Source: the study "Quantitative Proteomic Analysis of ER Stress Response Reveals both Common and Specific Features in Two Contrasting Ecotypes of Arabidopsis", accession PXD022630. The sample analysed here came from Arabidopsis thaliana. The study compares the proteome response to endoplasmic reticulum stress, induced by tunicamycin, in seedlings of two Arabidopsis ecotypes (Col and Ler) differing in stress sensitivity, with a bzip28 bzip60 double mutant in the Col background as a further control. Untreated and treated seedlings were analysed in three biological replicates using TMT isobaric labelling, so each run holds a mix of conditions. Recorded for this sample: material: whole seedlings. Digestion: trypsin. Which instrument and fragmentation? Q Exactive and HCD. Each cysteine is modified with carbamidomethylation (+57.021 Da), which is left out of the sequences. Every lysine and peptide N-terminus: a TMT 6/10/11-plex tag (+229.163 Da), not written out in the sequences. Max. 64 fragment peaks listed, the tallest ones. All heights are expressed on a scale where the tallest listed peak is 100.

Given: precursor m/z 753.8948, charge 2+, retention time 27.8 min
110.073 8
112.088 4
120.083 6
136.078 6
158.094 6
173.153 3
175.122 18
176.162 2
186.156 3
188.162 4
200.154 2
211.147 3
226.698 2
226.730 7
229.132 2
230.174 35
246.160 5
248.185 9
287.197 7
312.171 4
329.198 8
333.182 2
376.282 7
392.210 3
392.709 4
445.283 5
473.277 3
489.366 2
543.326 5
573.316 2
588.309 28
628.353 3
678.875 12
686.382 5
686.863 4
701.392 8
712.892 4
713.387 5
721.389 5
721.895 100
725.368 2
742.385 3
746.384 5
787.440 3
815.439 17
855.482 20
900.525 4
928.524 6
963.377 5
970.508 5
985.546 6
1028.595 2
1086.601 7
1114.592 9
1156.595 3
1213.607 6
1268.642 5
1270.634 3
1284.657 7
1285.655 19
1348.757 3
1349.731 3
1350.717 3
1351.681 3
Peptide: GWDLNLGEM[Oxidation]AR
Est. probability: 99%
Not ruled out: none found
Modified residues: oxidation on M9 | Elemental formula: C62[13C]4H104N17[15N]O20S | Monoisotopic mass: 1505.7500 Da | Mass error: +16.6 ppm | Cleavages seen: 10 of 10 | Neutral mass: 1505.775 Da | Order not shown by the fragments: none
Assigned peaks:
175.122  y1
246.160  y2
287.197  b1
473.277  b2
588.309  b3
701.392  b4
815.439  b5
928.524  b6
985.546  b7
1114.592  b8
158.094  y1-NH3
229.132  y2-NH3
329.198  y3-CH4SO
628.353  y6-CH4SO
855.482  y8-CH4SO
970.508  y9-CH4SO
1156.595  y10-CH4SO
445.283  a2
787.440  a5
900.525  a6
1086.601  a8
721.895  precursor-CH4SO²⁺
112.088  R-NH3 immonium
230.174  intact tag